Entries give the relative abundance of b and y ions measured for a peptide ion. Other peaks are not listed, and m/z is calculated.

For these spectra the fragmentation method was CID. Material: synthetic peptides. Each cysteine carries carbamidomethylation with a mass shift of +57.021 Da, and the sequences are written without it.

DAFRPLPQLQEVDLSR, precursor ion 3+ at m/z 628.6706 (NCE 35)
175.119 ... 1 y(1)
187.071 ... 11 b(2)
188.121 ... 4 y(3)^2
262.151 ... 100 y(2)
294.150 ... 4 b(5)^2
295.169 ... 9 y(5)^2
334.140 ... 19 b(3)
350.692 ... 19 b(6)^2
359.690 ... 20 y(6)^2
375.235 ... 107 y(3)
399.219 ... 46 b(7)^2
423.719 ... 94 y(7)^2
463.248 ... 287 b(8)^2
480.261 ... 183 y(8)^2
490.241 ... 601 b(4)
490.262 ... 601 y(4)
519.790 ... 693 b(9)^2
544.291 ... 44 y(9)^2
583.819 ... 869 b(10)^2
587.294 ... 33 b(5)
589.330 ... 629 y(5)
592.817 ... 415 y(10)^2
648.341 ... 999 b(11)^2
649.359 ... 124 y(11)^2
700.378 ... 697 b(6)
718.373 ... 680 y(6)
755.388 ... 180 b(13)^2
775.936 ... 78 y(13)^2
797.430 ... 25 b(7)
811.930 ... 169 b(14)^2
846.432 ... 512 y(7)
849.470 ... 202 y(14)^2
855.446 ... 204 b(15)^2
884.989 ... 16 y(15)^2
925.489 ... 296 b(8)
959.516 ... 139 y(8)
1038.573 ... 153 b(9)
1087.574 ... 10 y(9)
1166.632 ... 29 b(10)
1184.627 ... 1 y(10)
1295.674 ... 3 b(11)
1297.711 ... 2 y(11)

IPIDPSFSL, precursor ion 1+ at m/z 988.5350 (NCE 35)
324.228 ... 8 b(3)
366.202 ... 37 y(3)
439.255 ... 130 b(4)
453.234 ... 3 y(4)
536.308 ... 7 b(5)
550.287 ... 999 y(5)
623.340 ... 63 b(6)
665.314 ... 192 y(6)
770.408 ... 340 b(7)
778.398 ... 23 y(7)
857.440 ... 375 b(8)
875.451 ... 265 y(8)

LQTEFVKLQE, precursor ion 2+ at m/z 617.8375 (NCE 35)
242.150 ... 314 b(2)
276.119 ... 57 y(2)
343.198 ... 65 b(3)
382.221 ... 2 y(6)^2
389.203 ... 84 y(3)
423.740 ... 4 b(7)^2
472.240 ... 82 b(4)
480.282 ... 21 b(8)^2
497.266 ... 16 y(8)^2
517.298 ... 445 y(4)
544.311 ... 409 b(9)^2
561.295 ... 39 y(9)^2
718.377 ... 255 b(6)
763.435 ... 322 y(6)
846.472 ... 130 b(7)
892.477 ... 205 y(7)
959.556 ... 227 b(8)
993.525 ... 999 y(8)
1087.615 ... 127 b(9)
1121.584 ... 3 y(9)